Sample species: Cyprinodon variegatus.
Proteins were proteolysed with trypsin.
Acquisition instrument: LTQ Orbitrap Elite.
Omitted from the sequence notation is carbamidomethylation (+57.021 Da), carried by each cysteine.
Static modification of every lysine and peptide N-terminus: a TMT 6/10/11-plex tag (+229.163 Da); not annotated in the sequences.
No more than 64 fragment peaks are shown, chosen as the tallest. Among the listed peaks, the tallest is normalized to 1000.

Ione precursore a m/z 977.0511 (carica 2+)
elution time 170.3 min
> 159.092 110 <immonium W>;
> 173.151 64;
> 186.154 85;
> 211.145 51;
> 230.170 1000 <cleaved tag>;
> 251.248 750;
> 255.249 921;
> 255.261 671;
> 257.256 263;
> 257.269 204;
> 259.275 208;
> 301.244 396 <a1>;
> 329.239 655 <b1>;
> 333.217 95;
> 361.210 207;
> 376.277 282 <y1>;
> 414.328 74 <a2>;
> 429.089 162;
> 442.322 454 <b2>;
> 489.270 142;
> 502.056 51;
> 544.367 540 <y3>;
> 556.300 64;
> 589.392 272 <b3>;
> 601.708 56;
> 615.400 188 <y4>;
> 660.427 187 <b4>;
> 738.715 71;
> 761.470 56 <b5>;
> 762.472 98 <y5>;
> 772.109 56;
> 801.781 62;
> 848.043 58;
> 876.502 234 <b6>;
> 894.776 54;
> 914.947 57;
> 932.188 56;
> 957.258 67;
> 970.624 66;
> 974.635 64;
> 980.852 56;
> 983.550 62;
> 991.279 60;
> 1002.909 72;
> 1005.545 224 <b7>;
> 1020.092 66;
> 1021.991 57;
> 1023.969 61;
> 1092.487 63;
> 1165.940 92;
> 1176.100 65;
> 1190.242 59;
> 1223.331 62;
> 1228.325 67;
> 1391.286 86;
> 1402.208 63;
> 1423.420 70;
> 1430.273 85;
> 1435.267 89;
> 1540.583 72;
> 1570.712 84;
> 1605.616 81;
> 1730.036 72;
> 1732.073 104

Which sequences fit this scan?
VIFATDEWFAPAK, 99%

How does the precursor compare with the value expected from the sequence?
Error +3.2 ppm vs. calculated m/z 977.0479.

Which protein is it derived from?
Allantoate amidinohydrolase (A0A3Q2G6C7), residues 31 to 43; the same sequence is also encoded elsewhere (other genes: 1).

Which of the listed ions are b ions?
b1, b2, b3, b4, b5, b6 and b7.